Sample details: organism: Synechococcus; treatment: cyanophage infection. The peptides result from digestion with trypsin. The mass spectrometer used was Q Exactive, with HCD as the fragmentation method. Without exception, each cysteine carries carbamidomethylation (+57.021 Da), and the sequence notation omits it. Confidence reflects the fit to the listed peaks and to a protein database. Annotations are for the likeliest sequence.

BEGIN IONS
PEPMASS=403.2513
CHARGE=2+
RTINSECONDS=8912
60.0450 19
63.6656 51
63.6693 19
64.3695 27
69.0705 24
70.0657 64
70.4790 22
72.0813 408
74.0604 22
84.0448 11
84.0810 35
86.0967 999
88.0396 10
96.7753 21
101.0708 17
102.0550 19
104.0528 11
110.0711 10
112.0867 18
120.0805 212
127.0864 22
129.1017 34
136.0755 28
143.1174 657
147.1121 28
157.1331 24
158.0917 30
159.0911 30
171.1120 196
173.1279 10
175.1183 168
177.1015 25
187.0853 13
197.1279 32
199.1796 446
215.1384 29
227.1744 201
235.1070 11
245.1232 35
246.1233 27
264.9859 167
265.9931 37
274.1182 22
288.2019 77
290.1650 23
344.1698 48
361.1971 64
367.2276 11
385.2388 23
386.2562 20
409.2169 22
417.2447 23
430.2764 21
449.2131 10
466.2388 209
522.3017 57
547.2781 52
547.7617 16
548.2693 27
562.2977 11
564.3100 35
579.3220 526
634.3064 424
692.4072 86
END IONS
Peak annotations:
- S immonium, 60.0450
- L/I immonium, 86.0967
- R-NH3 immonium, 112.0867
- F immonium, 120.0805
- int LG-CO, 143.1174
- y(1)-NH3, 158.0917
- int LG, 171.1120
- y(1), 175.1183
- a(2), 199.1796
- b(2), 227.1744
- int FS, 235.1070
- y(2)-NH3, 245.1232
- y(5)++, 290.1650
- y(3), 409.2169
- y(4)-NH3, 449.2131
- y(4), 466.2388
- y(5)-NH3, 562.2977
- y(5), 579.3220
- y(6), 692.4072
Proposed sequence: ILLGFSR
Probability correct: 98%
PTMs: none; Theoretical neutral mass: 804.4858 Da; Cleavages seen: 5 of 6; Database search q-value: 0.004; Order taken from the database: F5-S6